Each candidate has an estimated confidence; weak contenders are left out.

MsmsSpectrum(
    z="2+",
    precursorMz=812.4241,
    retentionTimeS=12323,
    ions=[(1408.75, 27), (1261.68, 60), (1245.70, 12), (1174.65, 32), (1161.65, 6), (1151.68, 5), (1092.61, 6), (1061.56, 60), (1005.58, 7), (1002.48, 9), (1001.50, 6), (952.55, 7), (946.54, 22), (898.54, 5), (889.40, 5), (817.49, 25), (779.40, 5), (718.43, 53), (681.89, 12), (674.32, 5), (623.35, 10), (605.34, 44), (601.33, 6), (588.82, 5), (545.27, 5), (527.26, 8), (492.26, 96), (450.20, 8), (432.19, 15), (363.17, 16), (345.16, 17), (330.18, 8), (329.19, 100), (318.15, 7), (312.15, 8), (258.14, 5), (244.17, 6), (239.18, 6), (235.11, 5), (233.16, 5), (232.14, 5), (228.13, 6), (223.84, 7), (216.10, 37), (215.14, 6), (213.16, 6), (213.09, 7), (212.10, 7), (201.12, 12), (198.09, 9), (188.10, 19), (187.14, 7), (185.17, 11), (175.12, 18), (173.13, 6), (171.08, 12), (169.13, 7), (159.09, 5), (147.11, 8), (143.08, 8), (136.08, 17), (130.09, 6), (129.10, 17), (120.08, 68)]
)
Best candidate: NTFSLDEVLLYPGR (almost certain, 99%)
Monoisotopic mass: 1622.8304 Da
Source protein: YLP motif-containing protein 1 (ZAP3, M9NGY4)
Species: Drosophila melanogaster
Neutral mass: 1622.834 Da
Order not shown by the fragments: N1-T2
Ions assigned:
120.08 → F immonium
136.08 → Y immonium
173.13 → internal SL-CO
175.12 → y1
185.17 → internal VL-CO
188.10 → a2
198.09 → b2-H2O
201.12 → internal SL
213.16 → internal VL
216.10 → b2
232.14 → y2
235.11 → internal FS
318.15 → internal YPG
329.19 → y3
345.16 → b3-H2O
363.17 → b3
432.19 → b4-H2O
450.20 → b4
492.26 → y4
545.27 → b5-H2O
605.34 → y5
718.43 → y6
817.49 → y7
889.40 → b8-NH3
946.54 → y8
1001.50 → b9-H2O
1002.48 → b9-NH3
1061.56 → y9
1174.65 → y10
1261.68 → y11
1408.75 → y12

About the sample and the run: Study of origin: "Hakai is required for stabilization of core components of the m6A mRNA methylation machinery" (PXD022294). The specimen is from Drosophila melanogaster. The sample: strain: S2R+; material: cells; genotype: control knockdown (lacZ dsRNA). The proteins had been digested by trypsin. Precursors were fragmented using HCD; instrument: Q Exactive Plus.